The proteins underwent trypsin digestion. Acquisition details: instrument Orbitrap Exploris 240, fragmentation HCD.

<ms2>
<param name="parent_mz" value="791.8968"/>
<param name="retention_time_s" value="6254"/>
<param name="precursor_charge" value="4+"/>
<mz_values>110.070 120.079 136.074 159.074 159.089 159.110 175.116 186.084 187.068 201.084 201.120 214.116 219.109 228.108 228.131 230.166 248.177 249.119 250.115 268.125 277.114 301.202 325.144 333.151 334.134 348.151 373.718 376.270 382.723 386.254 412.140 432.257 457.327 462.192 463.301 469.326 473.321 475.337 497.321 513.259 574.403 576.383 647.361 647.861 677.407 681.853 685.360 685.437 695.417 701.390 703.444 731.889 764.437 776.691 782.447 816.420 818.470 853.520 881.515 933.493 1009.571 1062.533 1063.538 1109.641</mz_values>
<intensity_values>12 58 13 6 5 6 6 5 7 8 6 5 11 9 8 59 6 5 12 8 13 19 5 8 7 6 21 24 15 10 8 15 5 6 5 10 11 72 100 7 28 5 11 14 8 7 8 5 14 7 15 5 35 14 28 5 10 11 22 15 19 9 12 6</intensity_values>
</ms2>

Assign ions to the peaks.
immonium F = 120.079 | int. AD-CO = 159.074 | int. NA = 186.084 | int. AD = 187.068 | int. AE = 201.084 | int. VN = 214.116 | int. AF = 219.109 | int. VQ = 228.131 | whole tag = 230.166 | int. FE-CO = 249.119 | int. FE = 277.114 | b1 = 301.202 | int. NAF = 333.151 | int. FAD = 334.134 | int. AFE = 348.151 | y2-H2O = 457.327 | int. NAFE = 462.192 | a3 = 469.326 | y2 = 475.337 | b3 = 497.321 | int. PTSVQ = 513.259 | y3 = 574.403 | b5-H2O = 677.407 | y4-H2O = 685.437 | b5 = 695.417 | int. DEVK(+229.16) = 701.390 | y4 = 703.444 | b6-H2O = 764.437 | b6 = 782.447 | y5 = 818.470 | a7 = 853.520 | b7 = 881.515 | y6 = 933.493 | b8 = 1009.571 | y7 = 1062.533 | y7 iso1 = 1063.538

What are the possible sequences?
(+229.16)-APVPTSVQVNAFEFADAEEDDEVK(+229.16)V
P(correct): 0.99

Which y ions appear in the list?
y2, y3, y4, y5, y6 and y7.

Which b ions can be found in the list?
b1, b3, b5, b6, b7 and b8.

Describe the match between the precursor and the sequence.
The deviation from the calculated m/z of 791.9064 is -12.2 ppm.

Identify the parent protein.
Cdc42 effector protein 1 (Cdc42ep1, Q91W92), residues 385 to 409.